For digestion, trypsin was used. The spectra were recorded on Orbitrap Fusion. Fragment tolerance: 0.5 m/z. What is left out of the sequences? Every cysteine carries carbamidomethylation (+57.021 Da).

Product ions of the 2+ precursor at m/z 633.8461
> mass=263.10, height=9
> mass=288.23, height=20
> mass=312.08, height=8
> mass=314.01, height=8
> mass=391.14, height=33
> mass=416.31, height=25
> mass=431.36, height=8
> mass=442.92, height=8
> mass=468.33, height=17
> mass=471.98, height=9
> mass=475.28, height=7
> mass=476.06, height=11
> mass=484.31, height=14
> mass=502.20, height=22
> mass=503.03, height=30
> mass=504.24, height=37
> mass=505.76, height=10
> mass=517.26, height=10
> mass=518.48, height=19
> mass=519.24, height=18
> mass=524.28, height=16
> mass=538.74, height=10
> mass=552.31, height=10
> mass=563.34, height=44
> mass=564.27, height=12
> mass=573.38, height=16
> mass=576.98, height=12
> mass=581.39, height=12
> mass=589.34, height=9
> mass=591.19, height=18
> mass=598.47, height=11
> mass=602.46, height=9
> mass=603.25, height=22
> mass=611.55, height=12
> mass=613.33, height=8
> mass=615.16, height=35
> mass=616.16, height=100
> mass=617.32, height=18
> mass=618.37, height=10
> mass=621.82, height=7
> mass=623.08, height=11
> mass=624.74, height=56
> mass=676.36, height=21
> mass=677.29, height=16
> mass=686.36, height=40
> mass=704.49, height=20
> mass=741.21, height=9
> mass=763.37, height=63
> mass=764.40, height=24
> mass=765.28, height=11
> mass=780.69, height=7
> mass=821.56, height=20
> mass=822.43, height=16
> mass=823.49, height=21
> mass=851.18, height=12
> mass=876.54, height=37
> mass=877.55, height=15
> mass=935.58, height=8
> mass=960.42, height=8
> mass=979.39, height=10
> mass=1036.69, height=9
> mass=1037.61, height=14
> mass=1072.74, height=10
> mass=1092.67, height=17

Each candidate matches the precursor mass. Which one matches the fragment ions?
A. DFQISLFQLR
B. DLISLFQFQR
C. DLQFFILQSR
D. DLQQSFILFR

Answer: A
The matched b and y ions number 15 for A, 1 for B, 7 for C and 1 for D.

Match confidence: confident, 99%
Peak labels: y_6 (763.37) | precursor-H2O^2+ (624.74) | y_4 (563.34) | b_6-H2O (686.36) | y_7 (876.54) | b_4 (504.24) | b_3 (391.14) | y_8^2+ (503.03) | y_3 (416.31) | y_6 M+1 (764.40) | a_7 (823.49) | y_5 (676.36) | y_2 (288.23) | b_6 (704.49) | b_5 (591.19) | b_9 (1092.67) | y_7 M+1 (877.55) | y_4 M+1 (564.27) | b_2 (263.10)